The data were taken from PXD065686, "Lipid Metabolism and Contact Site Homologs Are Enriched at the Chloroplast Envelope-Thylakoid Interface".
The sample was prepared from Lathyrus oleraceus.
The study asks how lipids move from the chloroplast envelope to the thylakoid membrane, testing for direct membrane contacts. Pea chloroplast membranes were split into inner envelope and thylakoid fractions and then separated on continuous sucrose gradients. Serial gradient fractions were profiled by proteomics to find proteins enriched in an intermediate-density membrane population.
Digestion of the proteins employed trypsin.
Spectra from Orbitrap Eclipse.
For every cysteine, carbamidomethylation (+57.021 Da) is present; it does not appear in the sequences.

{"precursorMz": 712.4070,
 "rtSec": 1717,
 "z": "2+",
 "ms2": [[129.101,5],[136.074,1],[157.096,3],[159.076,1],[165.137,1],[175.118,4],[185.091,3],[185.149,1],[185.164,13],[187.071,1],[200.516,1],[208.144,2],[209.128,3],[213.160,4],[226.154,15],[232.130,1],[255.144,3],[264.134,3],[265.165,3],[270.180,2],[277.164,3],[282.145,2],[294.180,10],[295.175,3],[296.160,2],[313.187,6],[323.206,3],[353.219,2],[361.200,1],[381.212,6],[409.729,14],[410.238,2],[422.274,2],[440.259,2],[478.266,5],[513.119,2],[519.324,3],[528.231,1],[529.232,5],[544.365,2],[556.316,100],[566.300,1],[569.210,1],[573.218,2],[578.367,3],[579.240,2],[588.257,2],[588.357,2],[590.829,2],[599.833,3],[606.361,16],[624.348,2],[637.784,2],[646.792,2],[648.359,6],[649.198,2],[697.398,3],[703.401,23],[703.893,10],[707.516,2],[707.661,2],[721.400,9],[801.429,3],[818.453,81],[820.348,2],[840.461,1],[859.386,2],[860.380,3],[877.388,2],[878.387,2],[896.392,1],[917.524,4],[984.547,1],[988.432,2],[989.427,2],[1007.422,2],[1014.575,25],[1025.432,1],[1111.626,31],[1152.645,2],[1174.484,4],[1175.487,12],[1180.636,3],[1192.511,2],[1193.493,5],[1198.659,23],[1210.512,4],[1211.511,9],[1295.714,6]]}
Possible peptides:
1. KPSPPVPPPSPAPR [99%]
Modified residues: none; Error: +0.8 ppm; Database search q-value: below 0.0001; Protein match: RRM domain-containing protein (KIW84_023984, A0A9D4YED9); Protein's organism: Pisum sativum; Residues the ladder does not order: P9-S10, P11-A12
Marked peaks: int PS-CO at 157.10; y1 at 175.12; int PS at 185.09; b2-H2O at 208.14; b2-NH3 at 209.13; b2 at 226.15; y2-NH3 at 255.14; int PSP-H2O at 264.13; int PSP at 282.15; int PPV at 294.18; b3-H2O at 295.18; b3-NH3 at 296.16; b3 at 313.19; y7++ at 361.20; int SPPV at 381.21; y8++ at 409.73; b4 at 410.24; y4 at 440.26; int PSPPV at 478.27; y11++ at 556.32; a6 at 578.37; b6-H2O at 588.36; y12-H2O++ at 590.83; y12++ at 599.83; b6 at 606.36; y6 at 624.35; y13++ at 648.36; precursor-NH3++ at 703.89; y7 at 721.40; y8-NH3 at 801.43; y8 at 818.45; y9 at 917.52; b10 at 984.55; y10 at 1014.58; y11 at 1111.63; b12 at 1152.65; y12-H2O at 1180.64; y12 at 1198.66; y13 at 1295.71